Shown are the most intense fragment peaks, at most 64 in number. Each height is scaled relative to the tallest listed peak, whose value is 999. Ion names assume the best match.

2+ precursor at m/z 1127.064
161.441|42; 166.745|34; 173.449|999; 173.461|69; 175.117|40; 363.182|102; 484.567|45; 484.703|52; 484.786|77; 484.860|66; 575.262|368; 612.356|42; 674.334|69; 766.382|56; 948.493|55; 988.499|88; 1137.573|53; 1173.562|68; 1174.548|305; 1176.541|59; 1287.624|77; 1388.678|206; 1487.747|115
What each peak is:
mz,ion
175.117,y1
363.182,y3
575.262,y5
674.334,y6
766.382,b6
948.493,b8-H2O
988.499,y9
1174.548,y11
1287.624,y12
1388.678,y13
1487.747,y14
What it could be:
1. VYQFDLVTIGENSIVPDGMR (strong)
Elemental formula: C100H157N25O32S
From protein: Glucose-1-phosphate adenylyltransferase (glgC, A0A3E2VRS8)
Residues: 371-390
Residues whose order the peaks leave open: V1-L6, G10-E11, N12-I14, P16-D17, G18-M19

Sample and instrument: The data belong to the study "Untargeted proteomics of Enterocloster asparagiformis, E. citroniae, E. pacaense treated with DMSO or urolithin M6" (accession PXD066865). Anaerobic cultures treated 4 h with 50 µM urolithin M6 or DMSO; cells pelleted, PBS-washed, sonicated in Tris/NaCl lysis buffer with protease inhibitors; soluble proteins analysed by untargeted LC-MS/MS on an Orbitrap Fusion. Proteins were cut into peptides with trypsin. Note that the instrument was Orbitrap Fusion.